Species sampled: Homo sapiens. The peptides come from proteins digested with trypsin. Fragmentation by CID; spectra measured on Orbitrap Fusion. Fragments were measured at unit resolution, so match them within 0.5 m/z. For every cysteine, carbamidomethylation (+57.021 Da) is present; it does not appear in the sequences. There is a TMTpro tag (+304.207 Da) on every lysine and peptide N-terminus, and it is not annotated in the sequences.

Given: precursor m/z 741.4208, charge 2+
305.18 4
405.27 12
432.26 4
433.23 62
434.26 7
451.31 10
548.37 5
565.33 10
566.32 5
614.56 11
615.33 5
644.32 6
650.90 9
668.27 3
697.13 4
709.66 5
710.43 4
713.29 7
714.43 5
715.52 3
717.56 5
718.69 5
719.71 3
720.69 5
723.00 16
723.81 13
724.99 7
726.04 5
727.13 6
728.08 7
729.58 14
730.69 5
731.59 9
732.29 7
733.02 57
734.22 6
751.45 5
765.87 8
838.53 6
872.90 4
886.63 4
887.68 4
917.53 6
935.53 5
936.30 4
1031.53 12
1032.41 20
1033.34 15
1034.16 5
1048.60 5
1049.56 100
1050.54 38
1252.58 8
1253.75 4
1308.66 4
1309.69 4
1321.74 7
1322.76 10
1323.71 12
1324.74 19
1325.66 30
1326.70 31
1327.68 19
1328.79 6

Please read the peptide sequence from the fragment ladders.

The 2+ precursor ion, m/z 741.4208, has neutral mass 1480.827 Da.

y ladder, starting at 19.018 for water plus a proton, read from the C-terminus:
y1 451.31: +432.29 = K(+304.21)
y2 565.33: +114.02 = N
y3 751.45: +186.12 = W
y4 838.53: +87.08 = S
y6 1049.56: +211.03 = a gap, perhaps N + P
MH+ minus the last y ion: 432.27 = Q with the terminal +304.21

Take a proton (1.007) as the start and read the b series from the N-terminus:
b1 433.23: +432.22 = Q with the terminal +304.21
b3 644.32: +211.09 = a gap, perhaps N + P
b4 731.59: +87.27 = S
b5 917.53: +185.94 = W
b6 1031.53: +114.00 = N
From the last b ion to the whole peptide (MH+ - H2O): 432.29 = K(+304.21)

Combined: Q<211.09>SWNK. These steps give only the mass of each gap.

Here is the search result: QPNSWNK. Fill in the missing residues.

211.09 = PN (calculated 211.096)
Its calculated mass is 1480.828 Da, and the precursor gives 1480.827.

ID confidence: fairly high
Peak labels: 1049.56 -> y6 | 433.23 -> b1 | 1050.54 -> y6 isotope | 1031.53 -> b6 | 405.27 -> a1 | 451.31 -> y1 | 565.33 -> y2 | 731.59 -> b4 | 713.29 -> b4-H2O | 917.53 -> b5 | 644.32 -> b3 | 838.53 -> y4 | 751.45 -> y3 | 935.53 -> y5-NH3 | 566.32 -> y2 isotope | 548.37 -> y2-NH3